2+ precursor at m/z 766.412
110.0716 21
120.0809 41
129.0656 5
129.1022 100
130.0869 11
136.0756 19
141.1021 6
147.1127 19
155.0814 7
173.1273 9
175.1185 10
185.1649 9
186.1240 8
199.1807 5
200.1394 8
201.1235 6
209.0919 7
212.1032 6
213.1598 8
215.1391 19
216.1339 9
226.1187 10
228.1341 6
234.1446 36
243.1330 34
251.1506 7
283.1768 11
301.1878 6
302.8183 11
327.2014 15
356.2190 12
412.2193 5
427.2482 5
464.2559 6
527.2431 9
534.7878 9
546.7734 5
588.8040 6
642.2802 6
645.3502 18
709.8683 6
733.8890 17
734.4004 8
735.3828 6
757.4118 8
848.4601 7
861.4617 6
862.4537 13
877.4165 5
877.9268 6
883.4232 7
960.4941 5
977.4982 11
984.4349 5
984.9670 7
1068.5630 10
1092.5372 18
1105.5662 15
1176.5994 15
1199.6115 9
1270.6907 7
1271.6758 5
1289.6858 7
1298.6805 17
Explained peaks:
y1 +K: 147.1127
y2 +S: 234.1446
y4 +MV: 464.2559
y6 +RD: 735.3828
y7 +L: 848.4601
y8 +E: 977.4982
y9 +Q: 1105.5662
y10 +A: 1176.5994
y10++: 588.8040
y11 +L: 1289.6858
y11++: 645.3502
y12++ +E: 709.8683
b2 +LE: 243.1330
b3 +L: 356.2190
b4 +A: 427.2482
b9: 1068.5630
b9++: 534.7878
b10 +M: 1199.6115
b11 +V: 1298.6805
y1-H2O: 129.1022
y1-NH3: 130.0869
y2-H2O: 216.1339
y8-NH3: 960.4941
y11-H2O: 1271.6758
a2: 215.1391
p-H2O++: 757.4118
Leading candidate: LELAQELRDMVSK (confidence 0.99)
Modified residues: none; Chemical formula: C65H114N18O22S; Explained intensity: 53%; Bonds covered: 11 of 12; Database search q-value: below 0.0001; Neutral mass: 1530.809 Da; Residues whose order the peaks leave open: R8-D9

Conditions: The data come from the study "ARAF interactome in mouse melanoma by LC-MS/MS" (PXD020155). The sample was obtained from Mus musculus. Sample conditions: strain: NRAS-mutated mouse melanoma cells; material: cultured melanoma cells; medium: HAM F-12 with 10% fetal bovine serum; extract: anti-ARAF immunoprecipitation, on-bead tryptic digest. Proteolysis was carried out with trypsin. Mass spectrometer Q Exactive HF-X, fragmentation HCD.